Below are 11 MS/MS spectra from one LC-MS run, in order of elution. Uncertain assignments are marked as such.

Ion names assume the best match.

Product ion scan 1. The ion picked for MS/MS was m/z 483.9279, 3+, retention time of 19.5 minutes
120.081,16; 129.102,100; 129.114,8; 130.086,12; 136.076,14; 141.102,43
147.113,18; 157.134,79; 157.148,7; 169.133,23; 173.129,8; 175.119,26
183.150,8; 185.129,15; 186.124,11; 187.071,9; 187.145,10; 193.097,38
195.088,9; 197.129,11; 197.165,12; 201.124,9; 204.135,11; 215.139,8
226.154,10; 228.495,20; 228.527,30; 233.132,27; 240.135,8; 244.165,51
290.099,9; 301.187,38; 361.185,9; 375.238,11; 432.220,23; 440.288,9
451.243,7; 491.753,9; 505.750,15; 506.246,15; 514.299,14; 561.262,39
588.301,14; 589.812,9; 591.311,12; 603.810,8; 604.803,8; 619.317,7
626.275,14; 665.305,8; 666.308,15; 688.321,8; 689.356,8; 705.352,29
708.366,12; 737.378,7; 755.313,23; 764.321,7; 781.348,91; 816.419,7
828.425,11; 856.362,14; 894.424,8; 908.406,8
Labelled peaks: 129.10 is y1-H2O; 130.09 is y1-NH3; 141.10 is b2-H2O(2+); 147.11 is y1; 226.15 is y2-H2O; 244.17 is y2; 440.29 is y4; 505.75 is b9(2+); 588.30 is b5; 603.81 is b11(2+); 816.42 is b7
ID: K[+57.0215]ISSDLDGHPVPK
Probability: 20%
Alternative assignments: KISSD[+57.0215]LDGHPVPK, probability 15%

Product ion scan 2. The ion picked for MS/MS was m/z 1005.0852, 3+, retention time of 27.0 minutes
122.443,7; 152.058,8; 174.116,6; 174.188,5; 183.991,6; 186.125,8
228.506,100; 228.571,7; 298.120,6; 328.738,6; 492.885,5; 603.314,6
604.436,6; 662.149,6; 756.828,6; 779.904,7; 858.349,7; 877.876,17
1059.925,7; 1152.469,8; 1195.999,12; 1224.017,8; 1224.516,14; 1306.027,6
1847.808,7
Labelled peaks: 186.13 is y2-H2O; 298.12 is b4-H2O; 877.88 is y20(2+); 1059.93 is y23(2+); 1152.47 is y26(2+); 1196.00 is y27(2+); 1224.52 is y28(2+); 1306.03 is y29(2+)
ID: SGGNSYGSGGASYNPGSHGGYGGGSGGGSSYQ[+0.9840]GK
Probability: 30%
Alternative assignments: SGGNSYGSGGASYN[+0.9840]PGSHGGYGGGSGGGSSYQGK, probability 10%

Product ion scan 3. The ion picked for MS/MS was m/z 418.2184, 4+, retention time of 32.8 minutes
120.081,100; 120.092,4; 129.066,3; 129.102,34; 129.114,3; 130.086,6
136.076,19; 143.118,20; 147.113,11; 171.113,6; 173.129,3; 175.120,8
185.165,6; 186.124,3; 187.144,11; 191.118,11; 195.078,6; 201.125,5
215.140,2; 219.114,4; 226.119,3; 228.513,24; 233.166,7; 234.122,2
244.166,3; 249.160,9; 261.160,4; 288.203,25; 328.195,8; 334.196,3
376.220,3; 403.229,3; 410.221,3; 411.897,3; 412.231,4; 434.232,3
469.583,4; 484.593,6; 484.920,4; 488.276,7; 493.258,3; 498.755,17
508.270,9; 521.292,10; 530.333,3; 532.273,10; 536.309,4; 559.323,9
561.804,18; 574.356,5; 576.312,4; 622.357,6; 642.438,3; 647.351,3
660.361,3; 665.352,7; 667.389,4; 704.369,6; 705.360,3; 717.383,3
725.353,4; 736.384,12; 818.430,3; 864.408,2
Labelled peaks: 120.08 is Imm-F; 129.11 is Imm-R; 136.08 is Imm-Y; 175.12 is y1; 191.12 is a2; 219.11 is b2; 288.20 is y2; 403.23 is y3; 484.59 is y12(3+); 508.27 is y13(3+); 532.27 is y4; 576.31 is y9(2+); 717.38 is y5; 818.43 is y6
ID: FAGDKGYLTK[+57.0215]EDLR
Probability: 65%
Alternative assignments: none in contention

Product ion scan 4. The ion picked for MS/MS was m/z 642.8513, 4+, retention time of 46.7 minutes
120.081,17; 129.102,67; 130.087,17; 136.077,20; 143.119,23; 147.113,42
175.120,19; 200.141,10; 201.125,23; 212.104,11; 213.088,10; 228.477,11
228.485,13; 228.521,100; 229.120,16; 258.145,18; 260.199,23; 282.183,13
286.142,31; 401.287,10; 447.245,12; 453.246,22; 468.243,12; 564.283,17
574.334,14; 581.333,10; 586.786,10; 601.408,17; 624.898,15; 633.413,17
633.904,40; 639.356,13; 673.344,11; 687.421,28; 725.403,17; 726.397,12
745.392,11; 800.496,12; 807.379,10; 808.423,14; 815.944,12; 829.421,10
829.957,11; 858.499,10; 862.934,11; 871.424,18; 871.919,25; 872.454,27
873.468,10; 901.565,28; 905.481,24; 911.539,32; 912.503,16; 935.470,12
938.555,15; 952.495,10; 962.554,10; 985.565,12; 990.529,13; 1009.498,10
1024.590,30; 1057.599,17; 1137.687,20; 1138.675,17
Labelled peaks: 175.12 is y1; 258.15 is b2; 401.29 is y3; 601.41 is y5; 829.42 is b15(2+)
ID: KEEKPN[+0.9840]GKIPDHDPAPNVTVLLR
Probability: 45%
Alternative assignments: KEEKPNGKIPDHDPAPNVTVLLR selected as M+1, probability 5%

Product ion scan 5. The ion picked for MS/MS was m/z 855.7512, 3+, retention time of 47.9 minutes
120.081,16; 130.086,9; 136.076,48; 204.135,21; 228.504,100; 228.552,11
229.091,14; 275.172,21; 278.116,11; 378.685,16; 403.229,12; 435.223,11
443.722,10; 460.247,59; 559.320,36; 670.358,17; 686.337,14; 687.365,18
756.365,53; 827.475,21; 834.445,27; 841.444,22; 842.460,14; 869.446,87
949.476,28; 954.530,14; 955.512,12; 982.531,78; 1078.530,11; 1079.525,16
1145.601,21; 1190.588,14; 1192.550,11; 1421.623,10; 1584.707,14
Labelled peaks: nothing assigned
ID: no reliable match

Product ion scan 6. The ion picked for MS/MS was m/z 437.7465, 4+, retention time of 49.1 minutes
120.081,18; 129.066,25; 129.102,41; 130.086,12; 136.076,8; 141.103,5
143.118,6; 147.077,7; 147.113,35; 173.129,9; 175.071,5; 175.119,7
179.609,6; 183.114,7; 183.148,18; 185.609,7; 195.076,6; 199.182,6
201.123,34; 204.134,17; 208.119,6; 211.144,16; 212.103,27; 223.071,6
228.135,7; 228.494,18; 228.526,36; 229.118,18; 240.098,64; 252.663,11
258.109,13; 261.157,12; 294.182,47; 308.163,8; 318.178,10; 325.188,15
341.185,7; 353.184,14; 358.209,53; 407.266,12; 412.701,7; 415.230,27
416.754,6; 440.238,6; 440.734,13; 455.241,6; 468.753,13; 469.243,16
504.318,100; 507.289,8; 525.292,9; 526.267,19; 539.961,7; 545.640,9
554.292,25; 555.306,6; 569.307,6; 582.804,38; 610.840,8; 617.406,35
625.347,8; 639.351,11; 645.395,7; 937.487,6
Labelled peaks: 129.10 is y1-H2O; 130.09 is y1-NH3; 147.11 is y1; 179.61 is y3(2+); 201.12 is a2; 229.12 is b2; 261.16 is y2; 325.19 is internal-IPN; 341.19 is y3-NH3; 358.21 is y3; 469.24 is b8(2+); 507.29 is y13(3+); 545.64 is y14(3+); 582.80 is b10(2+); 639.35 is b11(2+); 937.49 is b8
ID: LDSGK[+57.0215]ELHINLIPNK
Probability: 30%
Alternative assignments: LDSGKELH[+57.0215]INLIPNK, probability 20%; LDSGKE[+57.0215]LHINLIPNK, probability 10%; [+57.0215]-LDSGKELHINLIPNK, probability 10%

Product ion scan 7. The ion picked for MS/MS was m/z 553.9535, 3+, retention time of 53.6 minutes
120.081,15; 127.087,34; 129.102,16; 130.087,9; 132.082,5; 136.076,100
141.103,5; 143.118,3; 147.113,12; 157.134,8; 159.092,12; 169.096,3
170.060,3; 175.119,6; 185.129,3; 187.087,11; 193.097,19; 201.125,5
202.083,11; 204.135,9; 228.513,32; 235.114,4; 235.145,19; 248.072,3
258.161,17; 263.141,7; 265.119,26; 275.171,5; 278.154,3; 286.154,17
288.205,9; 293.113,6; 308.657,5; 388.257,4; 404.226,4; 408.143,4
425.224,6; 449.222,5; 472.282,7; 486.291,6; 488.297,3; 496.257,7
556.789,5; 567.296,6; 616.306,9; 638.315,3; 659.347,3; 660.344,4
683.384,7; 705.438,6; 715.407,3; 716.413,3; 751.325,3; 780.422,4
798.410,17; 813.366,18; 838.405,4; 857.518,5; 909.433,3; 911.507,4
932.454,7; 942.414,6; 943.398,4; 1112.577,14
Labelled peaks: nothing assigned
ID: no reliable match

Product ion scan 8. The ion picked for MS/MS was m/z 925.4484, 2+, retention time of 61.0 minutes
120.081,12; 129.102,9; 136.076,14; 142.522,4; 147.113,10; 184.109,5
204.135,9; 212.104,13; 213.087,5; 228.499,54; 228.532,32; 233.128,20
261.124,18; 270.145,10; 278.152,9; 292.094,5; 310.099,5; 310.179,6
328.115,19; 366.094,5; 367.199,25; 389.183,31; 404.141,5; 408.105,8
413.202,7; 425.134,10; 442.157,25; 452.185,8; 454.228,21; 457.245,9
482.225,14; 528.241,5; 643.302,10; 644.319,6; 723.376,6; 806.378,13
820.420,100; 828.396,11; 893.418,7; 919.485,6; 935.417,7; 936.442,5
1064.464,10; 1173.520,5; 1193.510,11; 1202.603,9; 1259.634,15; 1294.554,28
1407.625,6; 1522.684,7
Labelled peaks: 129.10 is y1-H2O; 136.08 is Imm-Y; 147.11 is y1; 310.18 is y2; 389.18 is internal-PYQ; 482.23 is y3; 723.38 is y6; 820.42 is y7; 919.49 is y8; 1202.60 is y11; 1259.63 is y12; 1522.68 is b15-H2O
ID: MAPYQGPDAVPGALD[+57.0215]YK
Probability: 55%
Alternative assignments: MAPYQGPDAVPGALDYK[+57.0215], probability 10%

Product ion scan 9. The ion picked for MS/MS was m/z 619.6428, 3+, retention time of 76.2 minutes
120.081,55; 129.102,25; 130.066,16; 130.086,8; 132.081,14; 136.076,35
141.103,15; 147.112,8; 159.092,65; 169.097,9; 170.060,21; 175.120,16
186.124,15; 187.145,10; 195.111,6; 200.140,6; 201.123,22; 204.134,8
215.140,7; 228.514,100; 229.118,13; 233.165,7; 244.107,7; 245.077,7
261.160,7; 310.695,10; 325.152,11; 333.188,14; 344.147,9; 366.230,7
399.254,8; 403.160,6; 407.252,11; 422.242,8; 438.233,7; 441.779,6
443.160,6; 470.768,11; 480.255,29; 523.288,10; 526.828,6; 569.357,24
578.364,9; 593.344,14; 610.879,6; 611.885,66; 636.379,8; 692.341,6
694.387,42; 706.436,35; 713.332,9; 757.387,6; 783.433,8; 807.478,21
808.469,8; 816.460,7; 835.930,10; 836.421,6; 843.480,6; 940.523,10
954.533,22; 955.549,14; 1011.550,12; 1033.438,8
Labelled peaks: 120.08 is Imm-F; 159.09 is Imm-W; 175.12 is y1; 244.11 is b2; 333.19 is y3; 480.26 is y4; 593.34 is y5; 694.39 is y6; 807.48 is y7; 835.93 is y14(2+); 954.53 is y8; 1033.44 is b8-NH3
ID: WGTDEEK[+57.0215]FITIFGTR
Probability: 35%
Alternative assignments: WGTDEE[+57.0215]KFITIFGTR, probability 15%; WGTDE[+57.0215]EKFITIFGTR, probability 15%; WGTD[+57.0215]EEKFITIFGTR, probability 10%

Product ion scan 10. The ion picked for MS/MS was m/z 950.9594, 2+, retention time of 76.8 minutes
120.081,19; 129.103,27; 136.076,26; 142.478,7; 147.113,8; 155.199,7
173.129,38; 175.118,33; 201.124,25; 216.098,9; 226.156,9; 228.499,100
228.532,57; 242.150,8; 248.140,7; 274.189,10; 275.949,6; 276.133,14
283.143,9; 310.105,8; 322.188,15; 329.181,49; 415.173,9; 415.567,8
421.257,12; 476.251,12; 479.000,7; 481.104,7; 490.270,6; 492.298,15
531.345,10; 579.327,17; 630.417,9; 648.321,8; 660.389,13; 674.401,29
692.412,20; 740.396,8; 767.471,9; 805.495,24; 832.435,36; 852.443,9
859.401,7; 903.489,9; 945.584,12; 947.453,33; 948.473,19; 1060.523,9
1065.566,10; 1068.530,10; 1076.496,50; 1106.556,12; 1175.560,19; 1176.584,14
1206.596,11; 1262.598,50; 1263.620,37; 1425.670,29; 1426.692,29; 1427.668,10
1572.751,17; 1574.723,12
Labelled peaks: 120.08 is Imm-F; 136.08 is Imm-Y; 173.13 is a2; 175.12 is y1; 201.12 is b2; 274.19 is y2; 329.18 is b3; 476.25 is b4; 660.39 is y5; 832.44 is y7; 947.45 is y8; 1076.50 is y9; 1175.56 is y10; 1262.60 is y11; 1425.67 is y12; 1572.75 is y13
ID: SLQFYSVEN[+0.9840]GDC[+57.0215]LLVR
Probability: 99%
Alternative assignments: none in contention
Precursor error: +0.3 ppm

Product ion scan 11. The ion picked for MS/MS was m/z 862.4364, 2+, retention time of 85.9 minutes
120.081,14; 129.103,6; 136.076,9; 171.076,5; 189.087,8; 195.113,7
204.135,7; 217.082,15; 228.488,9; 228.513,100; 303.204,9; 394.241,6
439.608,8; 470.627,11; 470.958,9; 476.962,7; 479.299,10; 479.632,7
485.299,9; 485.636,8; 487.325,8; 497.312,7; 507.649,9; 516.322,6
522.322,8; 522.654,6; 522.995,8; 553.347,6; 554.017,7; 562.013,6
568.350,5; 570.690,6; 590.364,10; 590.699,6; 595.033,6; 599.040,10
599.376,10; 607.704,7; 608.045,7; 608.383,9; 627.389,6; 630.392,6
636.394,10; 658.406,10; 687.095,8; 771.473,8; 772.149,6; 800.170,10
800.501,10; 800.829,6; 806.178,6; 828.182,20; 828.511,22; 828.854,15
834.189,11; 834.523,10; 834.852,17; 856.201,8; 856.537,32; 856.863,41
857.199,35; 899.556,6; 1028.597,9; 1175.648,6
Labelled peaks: nothing assigned
ID: unassigned

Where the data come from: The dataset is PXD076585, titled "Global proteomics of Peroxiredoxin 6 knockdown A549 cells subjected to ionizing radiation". The sample under study is from Homo sapiens. The sample: strain: A549; material: cells. The digest was prepared with trypsin. The spectra come from Orbitrap Exploris 480, and fragmentation was by HCD.